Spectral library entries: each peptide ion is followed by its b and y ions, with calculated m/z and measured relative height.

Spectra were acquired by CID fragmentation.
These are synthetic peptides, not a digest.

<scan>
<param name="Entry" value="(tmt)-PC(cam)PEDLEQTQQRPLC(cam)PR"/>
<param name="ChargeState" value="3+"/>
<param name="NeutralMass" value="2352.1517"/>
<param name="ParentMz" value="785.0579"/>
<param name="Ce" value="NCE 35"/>
<mzs>272.172 432.202 487.254 527.782 545.286 578.306 584.306 642.339 706.857 713.349 763.399 798.440 820.912 828.376 856.417 885.434 904.944 926.499 933.960 941.460 961.486 1013.975 1041.501 1054.557 1070.503 1090.027 1198.561 1283.664 1299.609 1412.706</mzs>
<intensities>30 20 100 10 30 20 20 410 20 80 999 30 90 390 100 20 40 20 180 80 70 60 90 30 160 170 40 10 10 20</intensities>
<assignment>"y2+" "y3+" "b2+" "y8++" "y4+" "y9++" "b3+" "y5+" "y11++" "b4+" "y12++" "y6+" "y13++" "b5+" "b12++" "y14++" "b13++" "y7+" "y15++" "b6+" "b14++" "y16++" "b15++" "y8+" "b7+" "b16++" "b8+" "y10+" "b9+" "y11+"</assignment>
</scan>

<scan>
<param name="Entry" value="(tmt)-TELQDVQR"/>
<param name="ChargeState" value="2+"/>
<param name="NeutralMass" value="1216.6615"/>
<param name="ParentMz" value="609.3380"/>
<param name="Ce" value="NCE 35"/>
<mzs>175.119 303.178 331.218 402.246 460.260 517.273 573.345 645.331 701.403 758.416 816.430 887.458 915.498 1043.557</mzs>
<intensities>30 30 30 689 140 30 100 30 100 160 999 80 150 120</intensities>
<assignment>"y1+" "y2+" "b1+" "y3+" "b2+" "y4+" "b3+" "y5+" "b4+" "y6+" "b5+" "y7+" "b6+" "b7+"</assignment>
</scan>

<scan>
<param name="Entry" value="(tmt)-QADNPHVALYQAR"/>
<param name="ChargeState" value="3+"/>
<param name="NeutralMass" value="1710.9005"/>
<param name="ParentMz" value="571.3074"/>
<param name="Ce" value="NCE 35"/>
<mzs>175.119 246.156 358.229 374.215 410.737 429.266 446.727 479.267 496.262 527.793 531.780 537.278 544.293 584.815 588.322 642.328 650.362 658.336 669.854 677.847 721.399 733.883 755.389 769.402 820.468 892.447 957.526</mzs>
<intensities>80 20 40 40 20 30 899 320 440 410 350 270 539 110 140 30 230 440 70 30 999 180 80 190 579 30 50</intensities>
<assignment>"y1+" "y2+" "b1+" "y3+" "y7++" "b2+" "b6++" "y8++" "b7++" "y9++" "b8++" "y4+" "b3+" "y10++" "b9++" "y11++" "y5+" "b4+" "b10++" "y12++" "y6+" "b11++" "b5+" "b12++" "y7+" "b6+" "y8+"</assignment>
</scan>

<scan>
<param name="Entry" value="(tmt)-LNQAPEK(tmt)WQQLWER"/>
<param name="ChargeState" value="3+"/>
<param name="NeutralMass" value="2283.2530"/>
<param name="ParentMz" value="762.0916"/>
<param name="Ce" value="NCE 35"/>
<mzs>304.162 343.254 430.225 457.297 490.241 585.356 603.325 620.377 656.393 701.893 713.416 731.383 777.446 814.941 841.475 850.460 859.442 882.488 898.017 914.489 971.510 991.057 1045.521 1055.578 1239.746 1402.779 1628.875</mzs>
<intensities>30 110 10 130 100 310 110 300 380 589 170 130 280 400 659 300 100 220 649 130 659 230 160 999 20 20 60</intensities>
<assignment>"y2+" "b1+" "y6++" "b2+" "y3+" "b3+" "y4+" "b7++" "b4+" "y8++" "b8++" "y5+" "b9++" "y10++" "b10++" "y11++" "y6+" "b6+" "b11++" "y12++" "y13++" "b12++" "y7+" "b13++" "b7+" "y8+" "y10+"</assignment>
</scan>

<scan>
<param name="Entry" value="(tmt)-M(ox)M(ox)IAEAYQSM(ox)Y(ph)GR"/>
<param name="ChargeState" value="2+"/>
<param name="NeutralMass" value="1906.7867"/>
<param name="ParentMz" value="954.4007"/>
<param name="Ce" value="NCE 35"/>
<mzs>377.206 419.152 475.170 500.683 524.241 622.206 637.325 692.784 708.362 709.237 766.302 837.296 908.442 1000.359 1071.505 1199.564 1200.439 1271.476 1286.596 1384.560 1433.631 1531.596 1676.661 1733.682</mzs>
<intensities>140 10 100 10 70 70 170 30 190 490 30 509 350 360 999 320 260 390 60 120 60 130 30 40</intensities>
<assignment>"b1+" "y6++" "y3+" "y7++" "b2+" "y4+" "b3+" "y11++" "b4+" "y5+" "y12++" "y6+" "b6+" "y7+" "b7+" "b8+" "y9+" "y10+" "b9+" "y11+" "b10+" "y12+" "b11+" "b12+"</assignment>
</scan>

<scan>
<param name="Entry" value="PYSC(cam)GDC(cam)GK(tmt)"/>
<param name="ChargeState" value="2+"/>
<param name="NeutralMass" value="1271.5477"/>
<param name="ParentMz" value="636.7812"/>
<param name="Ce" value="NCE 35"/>
<mzs>261.123 348.155 376.276 433.297 463.207 506.723 508.186 565.208 588.255 593.328 680.234 708.355 765.376 840.265 897.287 925.407 1012.439 1175.502</mzs>
<intensities>154 123 230 338 184 307 108 108 200 999 415 230 722 61 31 415 907 31</intensities>
<assignment>"b2+" "b3+" "y1+" "y2+" "y6++" "y7++" "b4+" "b5+" "y8++" "y3+" "b6+" "y4+" "y5+" "b7+" "b8+" "y6+" "y7+" "y8+"</assignment>
</scan>

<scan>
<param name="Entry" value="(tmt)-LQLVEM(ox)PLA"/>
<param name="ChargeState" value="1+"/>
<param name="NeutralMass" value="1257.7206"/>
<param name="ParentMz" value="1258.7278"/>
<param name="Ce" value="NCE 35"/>
<mzs>471.313 584.397 683.465 812.508 916.481 959.543 1056.596 1169.680</mzs>
<intensities>150 230 430 849 20 999 40 340</intensities>
<assignment>"b2+" "b3+" "b4+" "b5+" "y8+" "b6+" "b7+" "b8+"</assignment>
</scan>

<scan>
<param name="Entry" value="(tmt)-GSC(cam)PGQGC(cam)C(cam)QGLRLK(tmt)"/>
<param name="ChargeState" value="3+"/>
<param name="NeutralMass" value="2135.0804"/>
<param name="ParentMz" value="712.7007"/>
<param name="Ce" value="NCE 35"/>
<mzs>287.192 374.224 376.276 379.776 472.316 489.360 534.254 552.331 631.307 632.347 645.461 660.858 688.329 724.887 753.398 801.924 815.566 816.387 824.371 873.409 880.913 881.939 925.455 943.625 1033.439 1320.708 1321.528</mzs>
<intensities>67 100 433 67 67 333 566 133 100 100 100 200 233 166 200 999 100 300 400 200 100 400 166 33 100 33 33</intensities>
<assignment>"b1+" "b2+" "y1+" "y4++" "y6++" "y2+" "b3+" "y7++" "b4+" "y8++" "y3+" "y9++" "b5+" "y10++" "y11++" "y12++" "y5+" "b6+" "b13++" "b7+" "b14++" "y13++" "y14++" "y6+" "b8+" "y9+" "b10+"</assignment>
</scan>

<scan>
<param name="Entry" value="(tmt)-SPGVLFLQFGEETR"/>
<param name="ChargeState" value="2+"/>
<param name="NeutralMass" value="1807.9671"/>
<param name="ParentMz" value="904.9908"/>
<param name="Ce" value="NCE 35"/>
<mzs>276.167 317.202 405.209 471.276 534.252 563.780 570.345 591.273 683.429 738.342 746.893 830.497 866.400 943.581 979.484 1071.640 1126.553 1218.708 1239.637 1275.730 1338.705 1395.727 1404.772 1492.779 1533.815 1634.863</mzs>
<intensities>90 280 70 100 20 10 270 110 250 220 160 270 180 180 260 210 400 100 410 30 50 80 80 999 170 40</intensities>
<assignment>"y2+" "b1+" "y3+" "b3+" "y4+" "y9++" "b4+" "y5+" "b5+" "y6+" "y13++" "b6+" "y7+" "b7+" "y8+" "b8+" "y9+" "b9+" "y10+" "b10+" "y11+" "y12+" "b11+" "y13+" "b12+" "b13+"</assignment>
</scan>

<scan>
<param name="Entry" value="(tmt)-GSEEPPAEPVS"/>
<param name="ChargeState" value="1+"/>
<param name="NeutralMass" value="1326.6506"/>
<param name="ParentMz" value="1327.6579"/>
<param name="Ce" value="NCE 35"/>
<mzs>503.266 599.304 632.309 696.356 729.362 826.414 897.452 1026.494 1123.547 1222.615</mzs>
<intensities>70 20 350 220 190 20 180 999 70 390</intensities>
<assignment>"b3+" "y6+" "b4+" "y7+" "b5+" "b6+" "b7+" "b8+" "b9+" "b10+"</assignment>
</scan>

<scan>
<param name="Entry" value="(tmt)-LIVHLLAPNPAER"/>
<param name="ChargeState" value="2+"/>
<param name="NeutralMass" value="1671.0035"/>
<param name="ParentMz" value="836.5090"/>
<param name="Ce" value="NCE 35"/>
<mzs>343.254 377.696 456.338 459.821 472.251 555.407 586.294 600.887 649.413 665.385 683.347 684.932 692.466 749.453 754.384 805.550 867.468 918.634 980.552 989.671 1117.611 1200.767 1216.680 1297.819 1329.764 1497.899</mzs>
<intensities>391 87 608 87 87 652 43 43 87 43 695 174 652 87 825 999 825 608 521 608 999 87 608 43 391 130</intensities>
<assignment>"b1+" "y7++" "b2+" "b6++" "y4+" "b3+" "y5+" "b9++" "b10++" "y12++" "y6+" "b11++" "b4+" "b12++" "y7+" "b5+" "y8+" "b6+" "y9+" "b7+" "y10+" "b9+" "y11+" "b10+" "y12+" "b12+"</assignment>
</scan>